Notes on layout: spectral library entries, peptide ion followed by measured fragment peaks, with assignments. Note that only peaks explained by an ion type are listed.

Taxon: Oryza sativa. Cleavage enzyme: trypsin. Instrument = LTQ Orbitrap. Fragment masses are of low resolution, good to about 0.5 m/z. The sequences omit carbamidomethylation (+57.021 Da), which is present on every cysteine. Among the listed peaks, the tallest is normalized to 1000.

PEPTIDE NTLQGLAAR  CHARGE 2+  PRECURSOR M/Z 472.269
216.03 ... 152 = b2+
246.24 ... 54 = y2+
311.17 ... 32 = b3-H2O+
317.26 ... 123 = y3+
329.07 ... 110 = b3+
364.78 ... 29 = y7++
415.24 ... 51 = y8++
430.35 ... 208 = y4+
457.09 ... 71 = b4+
463.36 ... 1000 = p-H2O++
487.28 ... 268 = y5+
496.17 ... 113 = b5-H2O+
514.25 ... 23 = b5+
609.39 ... 34 = b6-H2O+
610.36 ... 36 = b6-NH3+
615.34 ... 382 = y6+
627.18 ... 76 = b6+
728.40 ... 312 = y7+
769.19 ... 22 = b8+
Chance of being right: 0.99

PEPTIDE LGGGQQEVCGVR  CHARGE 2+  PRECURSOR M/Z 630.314
331.09 ... 216 = y3+
396.11 ... 151 = b5-NH3+
413.23 ... 244 = b5+
491.36 ... 803 = y4+
573.70 ... 363 = y11++
590.41 ... 396 = y5+
620.89 ... 1000 = p-H2O++
719.51 ... 765 = y6+
751.26 ... 166 = b8-H2O+
769.28 ... 189 = b8+
847.57 ... 809 = y7+
912.41 ... 129 = b9-NH3+
929.39 ... 243 = b9+
1085.34 ... 387 = b11+
1089.50 ... 220 = y10+
Chance of being right: 0.99

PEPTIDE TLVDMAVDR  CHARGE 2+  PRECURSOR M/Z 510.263
187.16 ... 219 = a2+
215.06 ... 263 = b2+
290.12 ... 46 = y2+
296.12 ... 155 = b3-H2O+ or y5++
389.19 ... 85 = y3+
429.29 ... 84 = b4+
460.33 ... 189 = y4+
501.09 ... 264 = p-H2O++
560.11 ... 70 = b5+
591.41 ... 138 = y5+
631.25 ... 68 = b6+
702.43 ... 54 = a7+
706.42 ... 382 = y6+
707.49 ... 64 = y6+ iso1
805.38 ... 1000 = y7+
Chance of being right: 0.99